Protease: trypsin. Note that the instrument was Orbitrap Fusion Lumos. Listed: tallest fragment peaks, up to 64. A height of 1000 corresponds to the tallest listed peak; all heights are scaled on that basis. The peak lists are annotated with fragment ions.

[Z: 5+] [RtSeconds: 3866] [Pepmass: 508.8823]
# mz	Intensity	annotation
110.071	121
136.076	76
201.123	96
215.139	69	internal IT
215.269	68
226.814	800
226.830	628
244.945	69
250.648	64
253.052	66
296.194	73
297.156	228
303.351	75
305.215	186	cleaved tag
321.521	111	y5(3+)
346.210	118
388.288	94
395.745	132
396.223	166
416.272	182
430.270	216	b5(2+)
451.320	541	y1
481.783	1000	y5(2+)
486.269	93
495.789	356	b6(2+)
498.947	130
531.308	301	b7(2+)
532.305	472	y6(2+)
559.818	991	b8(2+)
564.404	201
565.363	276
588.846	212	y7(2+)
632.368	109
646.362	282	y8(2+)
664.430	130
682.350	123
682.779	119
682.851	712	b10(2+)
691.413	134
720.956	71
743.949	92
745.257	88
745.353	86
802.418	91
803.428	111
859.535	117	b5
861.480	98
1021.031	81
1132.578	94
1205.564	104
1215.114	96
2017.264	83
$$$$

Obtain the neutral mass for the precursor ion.
That works out to 2539.375 Da: (m/z − 1.00728) × 5.

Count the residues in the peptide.
17 residues long.

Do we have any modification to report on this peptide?
Yes. To be listed: a TMTpro tag on the N-terminus and a TMTpro tag on K17.

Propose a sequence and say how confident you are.
#1 (tmtpro)-RVEAVMAGMDITPEREK(tmtpro): 99%

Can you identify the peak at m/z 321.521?
m/z: 321.521 | Ion: y5(3+) | Description: the last 5 residues (PEREK), charge 3+